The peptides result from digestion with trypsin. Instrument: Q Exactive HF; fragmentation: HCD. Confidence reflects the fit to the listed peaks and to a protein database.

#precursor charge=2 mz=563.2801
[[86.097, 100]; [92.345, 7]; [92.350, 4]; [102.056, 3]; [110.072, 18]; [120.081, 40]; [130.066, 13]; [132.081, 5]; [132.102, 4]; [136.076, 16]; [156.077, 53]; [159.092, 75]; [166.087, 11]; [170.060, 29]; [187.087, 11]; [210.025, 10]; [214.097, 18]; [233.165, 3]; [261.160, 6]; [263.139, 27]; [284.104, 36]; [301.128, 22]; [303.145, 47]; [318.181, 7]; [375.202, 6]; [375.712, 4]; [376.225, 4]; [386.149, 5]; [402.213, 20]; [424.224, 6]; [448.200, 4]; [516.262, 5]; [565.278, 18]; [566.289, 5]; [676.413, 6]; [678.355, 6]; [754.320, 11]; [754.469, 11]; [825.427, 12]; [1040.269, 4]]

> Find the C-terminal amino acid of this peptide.
Histidine, written H.

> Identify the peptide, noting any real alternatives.
WNFIYVFH
Match confidence: 99%

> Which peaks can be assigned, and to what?
86.097: imm. L/I
159.092: imm. W
156.077: y1
303.145: y2
120.081: imm. F
284.104: b2-NH3
263.139: int(YV)
301.128: b2
402.213: y3
110.072: imm. H
565.278: y4
136.076: imm. Y
825.427: y6
424.224: int(FIY)
678.355: y5
375.202: int(NFI)
261.160: int(FI)
448.200: b3
376.225: int(IYV)
233.165: int(FI-CO)

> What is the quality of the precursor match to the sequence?
Since the calculated m/z is 563.2795, the error works out to +1.2 ppm.

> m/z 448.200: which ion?
The ion at m/z 448.200 is b3, corresponding to the first 3 residues (WNF), charge 1+.

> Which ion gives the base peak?
m/z 86.097 is assigned as imm. L/I, that is, the immonium ion of leucine or isoleucine.